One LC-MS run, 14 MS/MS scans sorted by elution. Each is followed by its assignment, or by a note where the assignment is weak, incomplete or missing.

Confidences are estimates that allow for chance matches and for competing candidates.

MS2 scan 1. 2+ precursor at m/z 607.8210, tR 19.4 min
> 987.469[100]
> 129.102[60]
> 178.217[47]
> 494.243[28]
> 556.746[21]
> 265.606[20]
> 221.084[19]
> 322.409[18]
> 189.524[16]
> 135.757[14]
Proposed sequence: KVLEATGPGGSQA
Confidence in the match: uncertain
Annotation:
987.469: y(11)

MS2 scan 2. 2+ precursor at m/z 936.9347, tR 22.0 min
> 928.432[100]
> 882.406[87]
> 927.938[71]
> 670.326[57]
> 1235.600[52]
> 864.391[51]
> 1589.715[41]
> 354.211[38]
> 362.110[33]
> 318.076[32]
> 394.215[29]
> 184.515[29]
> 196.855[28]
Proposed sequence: YLC(+57.02)NSPQKPN(+0.98)DRDHK
Confidence in the match: probable
Annotation:
928.432: prec-NH3 2+
882.406: y(7)
927.938: prec-H2O 2+
670.326: y(5)
1235.600: y(10)
864.391: y(7)-H2O
1589.715: b(13)
354.211: int PQK

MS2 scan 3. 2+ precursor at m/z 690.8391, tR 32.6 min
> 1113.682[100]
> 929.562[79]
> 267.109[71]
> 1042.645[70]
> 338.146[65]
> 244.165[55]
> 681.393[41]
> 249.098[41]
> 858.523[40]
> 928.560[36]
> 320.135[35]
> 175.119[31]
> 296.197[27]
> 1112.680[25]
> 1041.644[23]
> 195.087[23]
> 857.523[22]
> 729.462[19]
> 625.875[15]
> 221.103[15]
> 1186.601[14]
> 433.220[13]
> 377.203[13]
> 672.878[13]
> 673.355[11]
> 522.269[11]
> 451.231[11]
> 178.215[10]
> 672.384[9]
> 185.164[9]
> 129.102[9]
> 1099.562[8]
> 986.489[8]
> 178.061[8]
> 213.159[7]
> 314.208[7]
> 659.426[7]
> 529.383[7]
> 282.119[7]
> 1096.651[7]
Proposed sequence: GHSLSD(-18.01)GLEEVQK
Confidence in the match: outside chance
Lower-ranked matches: GHSLS(-18.01)DGLEEVQK (outside chance)
Annotation for the first candidate:
195.087: b(2)
1186.601: y(11)
129.102: y(1)-H2O
1099.562: y(10)
986.489: y(9)
282.119: b(3)

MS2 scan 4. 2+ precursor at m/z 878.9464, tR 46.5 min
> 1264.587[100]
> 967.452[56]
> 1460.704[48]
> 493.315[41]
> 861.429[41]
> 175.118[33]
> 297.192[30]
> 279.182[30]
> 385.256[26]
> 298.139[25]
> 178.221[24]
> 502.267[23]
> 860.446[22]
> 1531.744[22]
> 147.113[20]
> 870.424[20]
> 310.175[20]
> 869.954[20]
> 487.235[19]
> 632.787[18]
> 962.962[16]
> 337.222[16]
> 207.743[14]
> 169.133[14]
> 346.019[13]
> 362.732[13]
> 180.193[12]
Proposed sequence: KPAPVPAEPFD(-18.01)NTTYK
Confidence in the match: outside chance
Lower-ranked matches: KPAPVPAEPFDNT(-18.01)TYK (outside chance); KPAPVPAEPFDNTT(-18.01)YK (outside chance)
Annotation for the first candidate:
1264.587: y(11)
967.452: y(8)
1460.704: y(13)
493.315: b(5)
297.192: b(3)
279.182: b(3)-H2O
298.139: int PAE
1531.744: y(14)
147.113: y(1)
310.175: y(2)
869.954: prec-H2O 2+

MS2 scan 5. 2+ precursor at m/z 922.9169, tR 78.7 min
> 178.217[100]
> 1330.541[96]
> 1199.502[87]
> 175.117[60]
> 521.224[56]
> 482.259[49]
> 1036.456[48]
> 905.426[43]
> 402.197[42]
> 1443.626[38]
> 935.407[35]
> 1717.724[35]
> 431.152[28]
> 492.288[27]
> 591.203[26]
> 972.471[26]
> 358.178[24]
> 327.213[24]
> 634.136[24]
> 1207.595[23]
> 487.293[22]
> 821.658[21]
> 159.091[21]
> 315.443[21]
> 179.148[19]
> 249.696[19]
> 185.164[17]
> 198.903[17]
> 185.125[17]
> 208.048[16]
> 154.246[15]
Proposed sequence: KGTDIMYTGT(+27.99)LDC(+57.02)WR
Confidence in the match: favoured
Annotation:
1330.541: y(10)
1199.502: y(9)
175.117: y(1)
521.224: y(3)
1036.456: y(8)
402.197: b(4)
1443.626: y(11)
935.407: y(7)
159.091: Imm-W

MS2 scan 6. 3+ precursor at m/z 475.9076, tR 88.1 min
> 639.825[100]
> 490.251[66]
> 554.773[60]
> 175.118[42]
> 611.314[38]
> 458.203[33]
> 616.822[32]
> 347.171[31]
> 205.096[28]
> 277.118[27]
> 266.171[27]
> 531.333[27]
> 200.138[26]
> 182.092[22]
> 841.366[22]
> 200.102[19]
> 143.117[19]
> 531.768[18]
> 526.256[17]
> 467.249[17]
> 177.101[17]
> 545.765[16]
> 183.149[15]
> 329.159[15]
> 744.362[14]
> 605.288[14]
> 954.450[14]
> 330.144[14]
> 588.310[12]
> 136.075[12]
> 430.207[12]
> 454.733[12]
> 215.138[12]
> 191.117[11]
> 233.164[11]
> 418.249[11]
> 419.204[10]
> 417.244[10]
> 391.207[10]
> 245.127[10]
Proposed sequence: FGLEAFS(+27.99)DSLRR
Confidence in the match: probable
Annotation:
639.825: y(11) 2+
490.251: y(8) 2+
554.773: y(9) 2+
175.118: y(1)
611.314: y(10) 2+
205.096: b(2)
266.171: y(4) 2+
531.333: y(4)
177.101: a(2)
545.765: y(9)-H2O 2+
744.362: y(6)-NH3
454.733: y(7) 2+

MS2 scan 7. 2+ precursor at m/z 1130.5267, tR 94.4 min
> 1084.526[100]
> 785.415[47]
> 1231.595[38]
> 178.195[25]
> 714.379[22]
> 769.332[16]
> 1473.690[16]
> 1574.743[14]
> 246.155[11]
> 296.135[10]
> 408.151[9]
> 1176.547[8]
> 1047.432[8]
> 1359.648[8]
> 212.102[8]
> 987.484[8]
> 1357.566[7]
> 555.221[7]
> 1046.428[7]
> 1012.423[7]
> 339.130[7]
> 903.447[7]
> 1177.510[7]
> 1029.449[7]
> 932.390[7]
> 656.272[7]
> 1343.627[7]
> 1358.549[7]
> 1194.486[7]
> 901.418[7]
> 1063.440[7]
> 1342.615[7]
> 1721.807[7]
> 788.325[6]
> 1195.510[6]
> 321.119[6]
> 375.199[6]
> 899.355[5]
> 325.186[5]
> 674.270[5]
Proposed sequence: LPD(-18.01)GSSFTNQFPSDAPLEEAR
Confidence in the match: uncertain
Lower-ranked matches: LPDGS(-18.01)SFTNQFPSDAPLEEAR (outside chance); LPDGSS(-18.01)FTNQFPSDAPLEEAR (outside chance)
Annotation for the first candidate:
1084.526: y(10)
785.415: y(7)
1231.595: y(11)
714.379: y(6)
1473.690: y(13)
1574.743: y(14)
246.155: y(2)
1176.547: b(11)
1359.648: y(12)
987.484: y(9)
1012.423: b(10)-NH3
339.130: int PD(-18.01)GS
1029.449: b(10)
1343.627: b(13)-H2O isotope
901.418: b(9)
1342.615: b(13)-H2O
1721.807: y(15)
375.199: y(3)

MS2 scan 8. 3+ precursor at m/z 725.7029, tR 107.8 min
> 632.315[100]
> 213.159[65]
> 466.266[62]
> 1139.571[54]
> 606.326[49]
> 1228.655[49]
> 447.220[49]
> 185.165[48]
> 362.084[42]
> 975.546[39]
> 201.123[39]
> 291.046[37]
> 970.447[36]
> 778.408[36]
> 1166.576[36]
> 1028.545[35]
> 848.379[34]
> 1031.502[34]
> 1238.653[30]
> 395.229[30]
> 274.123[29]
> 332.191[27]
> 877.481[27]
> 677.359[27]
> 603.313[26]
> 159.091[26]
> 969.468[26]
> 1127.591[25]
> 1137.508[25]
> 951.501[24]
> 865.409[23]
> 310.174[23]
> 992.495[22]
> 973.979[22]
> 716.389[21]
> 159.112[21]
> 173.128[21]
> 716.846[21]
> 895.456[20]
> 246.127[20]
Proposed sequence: IDGDKDGFVTVD(-18.01)ELKDWIK
Confidence in the match: outside chance
Lower-ranked matches: IDGDKDGFVTVDELKD(-18.01)WIK (outside chance)
Annotation for the first candidate:
466.266: y(7) 2+
606.326: y(10)-NH3 2+
1228.655: y(10)
201.123: a(2)
1028.545: y(8)
848.379: b(8)
1031.502: y(18) 2+
159.091: Imm-W
1127.591: y(9)
865.409: b(16) 2+
973.979: y(17) 2+

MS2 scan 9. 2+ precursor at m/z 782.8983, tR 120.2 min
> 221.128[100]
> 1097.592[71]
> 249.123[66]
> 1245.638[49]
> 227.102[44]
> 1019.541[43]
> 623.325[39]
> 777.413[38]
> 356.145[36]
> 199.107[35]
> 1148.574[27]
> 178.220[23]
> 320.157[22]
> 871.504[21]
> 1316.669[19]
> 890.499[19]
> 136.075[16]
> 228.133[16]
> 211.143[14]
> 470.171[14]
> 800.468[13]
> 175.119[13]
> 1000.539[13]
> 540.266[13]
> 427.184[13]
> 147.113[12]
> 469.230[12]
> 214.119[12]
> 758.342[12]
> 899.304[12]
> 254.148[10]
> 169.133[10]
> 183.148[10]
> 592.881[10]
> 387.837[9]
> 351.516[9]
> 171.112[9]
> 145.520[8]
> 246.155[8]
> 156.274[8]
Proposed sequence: TFAPEEIS(+27.99)AMVLTK
Confidence in the match: uncertain
Lower-ranked matches: TFAPEEISAMVLT(+27.99)K (outside chance)
Annotation for the first candidate:
221.128: a(2)
249.123: b(2)
1245.638: y(11)
227.102: int PE
1019.541: y(9)
623.325: y(11) 2+
777.413: y(7)
356.145: int PEE
199.107: int PE-CO
1148.574: y(10)
320.157: b(3)
1316.669: y(12)
890.499: y(8)
427.184: int APEE
147.113: y(1)
469.230: int PEEI

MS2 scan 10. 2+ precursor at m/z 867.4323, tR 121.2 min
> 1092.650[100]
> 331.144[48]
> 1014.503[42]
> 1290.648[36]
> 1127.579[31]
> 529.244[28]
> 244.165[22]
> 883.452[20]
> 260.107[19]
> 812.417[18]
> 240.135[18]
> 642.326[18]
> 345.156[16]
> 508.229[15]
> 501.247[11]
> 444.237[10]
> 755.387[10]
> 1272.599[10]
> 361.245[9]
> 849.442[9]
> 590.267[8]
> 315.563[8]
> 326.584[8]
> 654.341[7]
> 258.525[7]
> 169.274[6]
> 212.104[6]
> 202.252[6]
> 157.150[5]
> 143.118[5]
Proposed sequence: VC(+57.02)ALYIMAGTVD(-18.01)DVPK
Confidence in the match: uncertain
Lower-ranked matches: VC(+57.02)ALYIMAGTVDD(-18.01)VPK (uncertain)
Annotation for the first candidate:
331.144: b(3)
1014.503: y(10)
1290.648: y(12)
1127.579: y(11)
244.165: y(2)
883.452: y(9)
260.107: b(2)
812.417: y(8)
755.387: y(7)
654.341: y(6)

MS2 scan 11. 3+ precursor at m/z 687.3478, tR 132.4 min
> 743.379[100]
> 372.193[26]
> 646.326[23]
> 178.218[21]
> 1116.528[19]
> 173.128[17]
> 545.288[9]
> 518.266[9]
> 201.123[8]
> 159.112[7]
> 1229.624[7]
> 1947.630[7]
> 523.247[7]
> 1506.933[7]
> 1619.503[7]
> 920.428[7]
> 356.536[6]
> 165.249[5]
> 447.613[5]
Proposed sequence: no peptide assigned

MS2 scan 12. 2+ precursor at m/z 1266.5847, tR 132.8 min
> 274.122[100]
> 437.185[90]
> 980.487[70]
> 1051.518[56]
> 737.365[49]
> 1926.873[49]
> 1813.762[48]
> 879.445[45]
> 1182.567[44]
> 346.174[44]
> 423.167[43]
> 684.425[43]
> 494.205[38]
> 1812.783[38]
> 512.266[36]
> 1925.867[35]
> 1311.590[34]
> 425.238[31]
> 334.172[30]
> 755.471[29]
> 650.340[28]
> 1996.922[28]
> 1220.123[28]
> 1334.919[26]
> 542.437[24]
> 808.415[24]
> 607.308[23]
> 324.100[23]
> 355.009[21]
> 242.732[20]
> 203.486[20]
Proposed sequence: LC(+57.02)YVALD(-18.01)FEQEMATAASSSSLEK
Confidence in the match: favoured
Lower-ranked matches: LC(+57.02)YVALDFE(-18.01)QEMATAASSSSLEK (outside chance)
Annotation for the first candidate:
274.122: b(2)
437.185: b(3)
980.487: y(10)
1051.518: y(11)
737.365: y(7)
1926.873: y(18) isotope
879.445: y(9)
1182.567: y(12)
423.167: int C(+57.02)YV
494.205: int C(+57.02)YVA
1812.783: y(17)
1925.867: y(18)
1311.590: y(13)
650.340: y(6)
1996.922: y(19)
808.415: y(8)
324.100: int C(+57.02)Y

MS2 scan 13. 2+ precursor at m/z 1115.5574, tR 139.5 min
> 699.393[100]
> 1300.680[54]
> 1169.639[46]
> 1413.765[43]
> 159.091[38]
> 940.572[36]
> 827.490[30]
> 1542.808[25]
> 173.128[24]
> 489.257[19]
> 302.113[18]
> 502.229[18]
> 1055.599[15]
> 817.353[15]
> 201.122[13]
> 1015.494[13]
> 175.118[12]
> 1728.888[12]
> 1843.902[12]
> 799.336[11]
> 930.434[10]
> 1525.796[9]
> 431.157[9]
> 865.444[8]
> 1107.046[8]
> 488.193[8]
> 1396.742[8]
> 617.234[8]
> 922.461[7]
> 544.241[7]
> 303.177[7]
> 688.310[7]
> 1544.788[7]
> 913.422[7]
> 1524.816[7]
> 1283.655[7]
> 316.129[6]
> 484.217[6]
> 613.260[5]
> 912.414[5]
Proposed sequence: TVWDWELMNDIKPIWQR
Confidence in the match: secure
Annotation:
699.393: y(5)
1300.680: y(10)
1169.639: y(9)
1413.765: y(11)
159.091: Imm-W
940.572: y(7)
827.490: y(6)
1542.808: y(12)
173.128: a(2)
489.257: y(3)
302.113: int WD
502.229: b(4)
1055.599: y(8)
817.353: b(6)
201.122: b(2)
1015.494: y(15) 2+
175.118: y(1)
1728.888: y(13)
1843.902: y(14)
799.336: b(6)-H2O
930.434: b(7)
431.157: int DWE
1107.046: prec-NH3 2+
488.193: int WDW
1396.742: y(11)-NH3
617.234: int WDWE
922.461: y(14) 2+
544.241: int DWEL
303.177: y(2)
688.310: b(5)
1283.655: y(10)-NH3
316.129: int WE
484.217: b(4)-H2O

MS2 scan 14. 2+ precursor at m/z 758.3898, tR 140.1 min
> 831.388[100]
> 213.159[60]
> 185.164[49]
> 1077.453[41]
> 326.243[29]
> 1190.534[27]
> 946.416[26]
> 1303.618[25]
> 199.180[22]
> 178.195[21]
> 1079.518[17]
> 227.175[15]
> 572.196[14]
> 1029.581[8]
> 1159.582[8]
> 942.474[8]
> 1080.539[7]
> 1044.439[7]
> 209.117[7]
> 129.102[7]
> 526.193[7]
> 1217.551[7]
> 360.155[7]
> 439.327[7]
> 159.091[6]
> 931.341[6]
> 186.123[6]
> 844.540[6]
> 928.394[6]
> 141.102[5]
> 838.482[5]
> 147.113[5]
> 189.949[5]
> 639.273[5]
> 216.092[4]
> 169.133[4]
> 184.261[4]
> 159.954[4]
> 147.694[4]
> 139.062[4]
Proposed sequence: VIILMDPFDDD(-18.01)LK
Confidence in the match: outside chance
Lower-ranked matches: VIILMDPFDD(-18.01)DLK (outside chance); VIILMDPFD(-18.01)DDLK (outside chance)
Annotation for the first candidate:
831.388: y(7)
213.159: b(2)
185.164: a(2)
1077.453: y(9)
326.243: b(3)
1190.534: y(10)
946.416: y(8)
1303.618: y(11)
199.180: int II-CO
227.175: int II
572.196: int PFDDD(-18.01)
129.102: y(1)-H2O
360.155: int LMD
439.327: b(4)
928.394: y(8)-H2O
147.113: y(1)

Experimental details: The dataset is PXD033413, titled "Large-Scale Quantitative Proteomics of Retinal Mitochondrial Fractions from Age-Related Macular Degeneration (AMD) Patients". The origin of the sample is Homo sapiens. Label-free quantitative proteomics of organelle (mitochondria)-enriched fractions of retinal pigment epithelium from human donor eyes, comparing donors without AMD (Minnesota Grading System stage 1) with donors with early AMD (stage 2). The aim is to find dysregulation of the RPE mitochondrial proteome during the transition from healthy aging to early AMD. Sample conditions: material: retinal pigment epithelium, organelle-enriched fraction; clinical group: no AMD (Minnesota Grading System stage 1). The proteins had been digested by trypsin. Spectra were acquired on Orbitrap Fusion Lumos.